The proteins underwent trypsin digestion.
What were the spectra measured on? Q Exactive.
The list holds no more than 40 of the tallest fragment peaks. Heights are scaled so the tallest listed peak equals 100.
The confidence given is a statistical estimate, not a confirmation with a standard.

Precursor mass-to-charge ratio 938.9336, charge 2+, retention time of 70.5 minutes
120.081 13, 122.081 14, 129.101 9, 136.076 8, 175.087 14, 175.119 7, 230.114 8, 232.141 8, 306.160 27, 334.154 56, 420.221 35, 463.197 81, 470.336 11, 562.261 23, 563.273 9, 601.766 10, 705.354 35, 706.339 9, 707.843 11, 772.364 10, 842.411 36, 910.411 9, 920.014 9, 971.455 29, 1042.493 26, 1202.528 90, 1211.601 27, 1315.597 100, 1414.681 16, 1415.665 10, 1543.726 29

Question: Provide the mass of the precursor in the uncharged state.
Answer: The m/z less the proton mass (1.00728), all multiplied by 2, is 1875.853 Da.

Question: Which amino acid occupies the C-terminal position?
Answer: Arginine, written R.

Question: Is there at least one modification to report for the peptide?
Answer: Yes, modified as follows: carbamidomethylation on C6.

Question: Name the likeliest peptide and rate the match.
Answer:
1. FWEVIC(cam)AEHGIDSTGR	secure

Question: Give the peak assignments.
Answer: 175.12 y1 +R, 232.14 y2 +G, 420.22 y4 +ST, 705.35 y7 +GID, 842.41 y8 +H, 971.46 y9 +E, 1042.49 y10 +A, 1202.53 y11 +C(cam), 601.77 y11++, 1315.60 y12 +I, 1414.68 y13 +V, 707.84 y13++, 1543.73 y14 +E, 772.36 y14++, 334.15 b2 +FW, 463.20 b3 +E, 562.26 b4 +V, 306.16 a2, 120.08 imm. F